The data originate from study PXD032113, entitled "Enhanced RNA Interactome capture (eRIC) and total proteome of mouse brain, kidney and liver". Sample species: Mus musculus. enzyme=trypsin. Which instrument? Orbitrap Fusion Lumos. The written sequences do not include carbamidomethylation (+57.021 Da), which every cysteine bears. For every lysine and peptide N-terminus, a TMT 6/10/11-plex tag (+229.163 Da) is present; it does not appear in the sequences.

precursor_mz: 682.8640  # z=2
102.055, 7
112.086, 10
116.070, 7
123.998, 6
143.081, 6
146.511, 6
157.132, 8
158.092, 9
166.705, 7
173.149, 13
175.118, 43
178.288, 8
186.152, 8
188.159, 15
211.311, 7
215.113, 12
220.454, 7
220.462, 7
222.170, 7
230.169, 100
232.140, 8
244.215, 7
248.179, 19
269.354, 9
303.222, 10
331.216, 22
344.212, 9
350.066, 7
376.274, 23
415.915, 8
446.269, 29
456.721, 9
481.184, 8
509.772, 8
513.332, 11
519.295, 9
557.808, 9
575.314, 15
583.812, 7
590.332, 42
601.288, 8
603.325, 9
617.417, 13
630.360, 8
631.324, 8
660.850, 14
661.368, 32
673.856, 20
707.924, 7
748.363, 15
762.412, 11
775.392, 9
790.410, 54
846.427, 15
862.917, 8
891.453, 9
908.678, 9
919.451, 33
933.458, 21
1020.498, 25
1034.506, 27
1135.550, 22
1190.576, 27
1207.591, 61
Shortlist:
- TTSAAEETIGR (0.99)
Elemental formula: C53[13C]4H98N15[15N]O22 | Error: -0.9 ppm | Explained intensity: 56% | Backbone bonds with an ion: 10 of 10 | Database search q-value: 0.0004 | Taxon: Mus musculus | Observed mass: 1363.713 Da | Residues whose order the peaks leave open: none
Annotated peaks:
| m/z | ion |
|---|---|
| 175.118 | y1 |
| 232.140 | y2 |
| 446.269 | y4 |
| 575.314 | y5 |
| 775.392 | y7 |
| 846.427 | y8 |
| 933.458 | y9 |
| 1034.506 | y10 |
| 331.216 | b1 |
| 519.295 | b3 |
| 590.332 | b4 |
| 661.368 | b5 |
| 790.410 | b6 |
| 919.451 | b7 |
| 1020.498 | b8 |
| 158.092 | y1-17 |
| 215.113 | y2-17 |
| 303.222 | a1 |
| 762.412 | a6 |
| 891.453 | a7 |
| 673.856 | precursor-18^2 |
| 143.081 | internal-AA |
| 102.055 | Imm-E |
| 112.086 | Imm-R-17 |
| 230.169 | tag ion |